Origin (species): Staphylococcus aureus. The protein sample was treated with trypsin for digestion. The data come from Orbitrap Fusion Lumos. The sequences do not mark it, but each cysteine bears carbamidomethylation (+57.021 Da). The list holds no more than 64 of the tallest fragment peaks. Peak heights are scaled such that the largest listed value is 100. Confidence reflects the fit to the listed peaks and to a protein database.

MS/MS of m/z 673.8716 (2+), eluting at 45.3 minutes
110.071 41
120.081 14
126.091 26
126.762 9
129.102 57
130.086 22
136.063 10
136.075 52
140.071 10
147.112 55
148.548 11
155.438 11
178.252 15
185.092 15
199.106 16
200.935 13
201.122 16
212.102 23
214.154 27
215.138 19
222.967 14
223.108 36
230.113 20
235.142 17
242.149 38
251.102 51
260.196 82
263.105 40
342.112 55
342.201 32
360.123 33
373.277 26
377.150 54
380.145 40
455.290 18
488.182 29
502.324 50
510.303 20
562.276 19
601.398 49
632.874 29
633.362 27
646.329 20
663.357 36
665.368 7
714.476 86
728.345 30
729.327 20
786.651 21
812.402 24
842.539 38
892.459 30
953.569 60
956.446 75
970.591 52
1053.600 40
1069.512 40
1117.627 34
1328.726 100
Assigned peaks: y6 (714.48); y2 (260.20); b8-18 (956.45); y8-17 (953.57); y1-18 (129.10); y1 (147.11); b3 (377.15); y8 (970.59); y4 (502.32); QL internal (242.15); y7 (842.54); y9 (1117.63); b3-17 (360.12); LVE internal (342.20); b6-18 (728.35); b4-17 (488.18); QL-28 internal (214.15); y3 (373.28); b2-18 (212.10); y1-17 (130.09); b6-17 (729.33); b2 (230.11); LVEI internal (455.29)
Proposed sequence: QTM(+15.99)QQLVEIIK
Estimated probability: 99%
Modified residues: oxidation on M3
Elemental formula: C58H103N15O19S
Calculated mass: 1345.7275 Da
Share of listed intensity explained: 49%
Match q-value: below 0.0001
Protein's organism: Staphylococcus aureus
Order taken from the database: Q1-T2, L6-V7